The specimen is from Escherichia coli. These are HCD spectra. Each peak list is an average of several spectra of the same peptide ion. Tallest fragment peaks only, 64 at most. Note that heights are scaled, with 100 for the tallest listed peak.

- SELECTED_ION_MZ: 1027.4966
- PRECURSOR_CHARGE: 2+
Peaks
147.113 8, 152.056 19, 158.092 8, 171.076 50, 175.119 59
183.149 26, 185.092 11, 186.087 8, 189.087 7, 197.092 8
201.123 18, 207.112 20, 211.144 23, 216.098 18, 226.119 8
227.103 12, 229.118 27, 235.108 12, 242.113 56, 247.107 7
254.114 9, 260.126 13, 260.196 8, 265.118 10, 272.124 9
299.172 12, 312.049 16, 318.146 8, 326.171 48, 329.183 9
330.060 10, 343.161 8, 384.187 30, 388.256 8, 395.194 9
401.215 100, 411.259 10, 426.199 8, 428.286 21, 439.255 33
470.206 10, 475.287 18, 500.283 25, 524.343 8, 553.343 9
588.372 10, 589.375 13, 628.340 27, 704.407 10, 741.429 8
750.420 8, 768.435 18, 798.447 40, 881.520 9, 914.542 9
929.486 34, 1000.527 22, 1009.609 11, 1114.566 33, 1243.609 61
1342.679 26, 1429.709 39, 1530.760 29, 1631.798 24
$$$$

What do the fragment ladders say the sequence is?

The neutral mass is 2052.979 Da for the 2+ precursor at m/z 1027.4966.

y series read C-terminus first; origin at water plus a proton (19.018):
y1 175.119: +156.101 = R
y3 401.215: +226.096 = a gap, perhaps E + P
y4 500.283: +99.068 = V
y5 628.340: +128.057 = Q
y6 741.429: +113.089 = L/I
y7 798.447: +57.018 = G
y8 929.486: +131.039 = M
y9 1000.527: +71.041 = A
y10 1114.566: +114.039 = N
y11 1243.609: +129.043 = E
y12 1342.679: +99.070 = V
y13 1429.709: +87.030 = S
y14 1530.760: +101.051 = T
y15 1631.798: +101.038 = T
Gap between the last y ion and the whole peptide (MH+): 422.19 = a gap that this step does not resolve

Here is the b series, read from the N-terminus and starting from a proton (1.007):
b2 189.087: +188.080 = a gap, perhaps G + M, or S + T
b3 260.126: +71.039 = A

Between the cleavages of b 260.126 and y 1631.798, by the precursor mass: 163.07 = Y

Sequence with mass gaps: <188.080>AYTTSVENAMGLQV<226.096>R. Mass does not tell L from I, so L stands for either.

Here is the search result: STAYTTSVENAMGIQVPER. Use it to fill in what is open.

The gap of 188.080 is ST, calculated 188.080.
The gap of 226.096 is PE, calculated 226.095.
Whole peptide: calculated 2052.979 Da, measured 2052.979.

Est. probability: 0.99
Peak identities:
- 175.119: y1
- 401.215: y3
- 500.283: y4
- 628.340: y5
- 741.429: y6
- 798.447: y7
- 929.486: y8
- 1000.527: y9
- 1114.566: y10
- 1243.609: y11
- 1342.679: y12
- 1429.709: y13
- 1530.760: y14
- 1631.798: y15
- 189.087: b2
- 260.126: b3
- 158.092: y1-17
- 384.187: y3-17
- 171.076: b2-18
- 242.113: b3-18
- 186.087: internal-NA
- 201.123: internal-VE-28
- 207.112: internal-AY-28
- 227.103: internal-PE
- 229.118: internal-VE
- 235.108: internal-AY
- 247.107: internal-YT-18
- 265.118: internal-YT
- 299.172: internal-GIQ
- 326.171: internal-VPE
- 343.161: internal-VEN